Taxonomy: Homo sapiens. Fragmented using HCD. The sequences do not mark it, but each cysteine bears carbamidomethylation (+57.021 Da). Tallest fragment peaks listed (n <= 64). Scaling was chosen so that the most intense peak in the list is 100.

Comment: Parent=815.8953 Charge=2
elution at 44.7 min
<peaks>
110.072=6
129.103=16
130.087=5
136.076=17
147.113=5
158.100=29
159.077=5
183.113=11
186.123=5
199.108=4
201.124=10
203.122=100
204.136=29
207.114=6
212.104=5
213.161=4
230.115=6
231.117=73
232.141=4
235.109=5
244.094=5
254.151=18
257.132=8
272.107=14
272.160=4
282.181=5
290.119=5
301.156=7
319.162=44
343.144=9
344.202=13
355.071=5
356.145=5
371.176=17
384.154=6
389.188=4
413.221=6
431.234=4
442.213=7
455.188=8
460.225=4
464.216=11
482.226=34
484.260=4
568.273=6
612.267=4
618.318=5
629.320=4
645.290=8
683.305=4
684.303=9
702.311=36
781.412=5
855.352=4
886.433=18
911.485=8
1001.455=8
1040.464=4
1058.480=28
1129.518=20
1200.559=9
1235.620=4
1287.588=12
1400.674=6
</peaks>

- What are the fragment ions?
  y1-H2O (129.103) | y1-NH3 (130.087) | imm Y (136.076) | y1 (147.113) | internal SA (159.077) | internal LS-H2O (183.113) | y2-H2O (186.123) | internal LS (201.124) | a2 (203.122) | y2 (204.136) | internal SAA-H2O (212.104) | internal VL (213.161) | internal SAA (230.115) | b2 (231.117) | internal AGD (244.094) | internal LSA-H2O (254.151) | internal LSA (272.160) | y3 (319.162) | b3 (344.202) | internal GYY (384.154) | b4-H2O (413.221) | b4 (431.234) | y4-H2O (464.216) | y4 (482.226) | b5-H2O (484.260) | y5 (645.290) | y6 (702.311) | y8 (886.433) | y9 (1001.455) | y10-H2O (1040.464) | y10 (1058.480) | y11 (1129.518) | y12 (1200.559) | y13 (1287.588) | y14 (1400.674)

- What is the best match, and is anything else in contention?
  MVLSAAGDALGYYN[+0.9840]GK [high, 99%]

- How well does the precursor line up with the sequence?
  The computed m/z is 815.8927; the error is therefore +3.2 ppm.